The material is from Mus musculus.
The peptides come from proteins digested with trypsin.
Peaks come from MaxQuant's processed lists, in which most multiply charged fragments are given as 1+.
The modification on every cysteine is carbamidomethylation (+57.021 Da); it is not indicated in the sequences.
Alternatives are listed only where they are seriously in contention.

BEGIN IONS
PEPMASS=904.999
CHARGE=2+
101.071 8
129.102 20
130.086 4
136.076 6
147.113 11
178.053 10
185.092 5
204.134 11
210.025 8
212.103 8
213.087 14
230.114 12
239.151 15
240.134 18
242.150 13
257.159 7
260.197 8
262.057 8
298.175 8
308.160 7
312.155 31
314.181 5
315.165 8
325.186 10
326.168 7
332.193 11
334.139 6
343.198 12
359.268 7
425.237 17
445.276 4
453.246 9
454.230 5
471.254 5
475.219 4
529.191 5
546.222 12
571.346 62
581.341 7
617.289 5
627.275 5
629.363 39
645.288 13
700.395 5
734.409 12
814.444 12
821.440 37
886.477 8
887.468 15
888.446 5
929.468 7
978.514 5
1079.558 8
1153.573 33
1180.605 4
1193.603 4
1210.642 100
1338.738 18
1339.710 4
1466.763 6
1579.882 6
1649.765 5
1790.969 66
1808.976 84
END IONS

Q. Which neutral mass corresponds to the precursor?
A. In daltons, 1807.983, from (m/z − 1.00728) × 2.

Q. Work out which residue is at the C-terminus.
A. Lysine [K].

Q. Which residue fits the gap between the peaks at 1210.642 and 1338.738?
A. Difference 128.096, in line with lysine (K) (residue mass 128.095).

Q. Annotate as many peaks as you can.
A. [(147.113, "y1 +K"), (204.134, "y2 +G"), (332.193, "y3 +Q"), (445.276, "y4 +I"), (629.363, "y6 +PS"), (700.395, "y7 +A"), (814.444, "y8 +N"), (929.468, "y9 +D"), (1210.642, "y12 +PAL"), (1338.738, "y13 +K"), (1579.882, "y15 +IQ"), (230.114, "b2 +QT"), (343.198, "b3 +I"), (471.254, "b4 +Q"), (129.102, "y1-H2O"), (130.086, "y1-NH3"), (314.181, "y3-H2O"), (315.165, "y3-NH3"), (212.103, "b2-H2O"), (213.087, "b2-NH3"), (325.186, "b3-H2O"), (326.168, "b3-NH3"), (453.246, "b4-H2O"), (454.230, "b4-NH3"), (581.341, "b5-H2O"), (101.071, "a1"), (1808.976, "prec"), (298.175, "int(PSI)")]

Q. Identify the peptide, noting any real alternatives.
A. QTIQKPALDNAPSIQGK (near certain)

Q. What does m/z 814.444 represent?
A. The ion observed at m/z 814.444 is y8. It represents the last 8 residues (NAPSIQGK), charge 1+.

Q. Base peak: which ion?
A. m/z 1210.642 is assigned as y12, that is, the last 12 residues (PALDNAPSIQGK), charge 1+.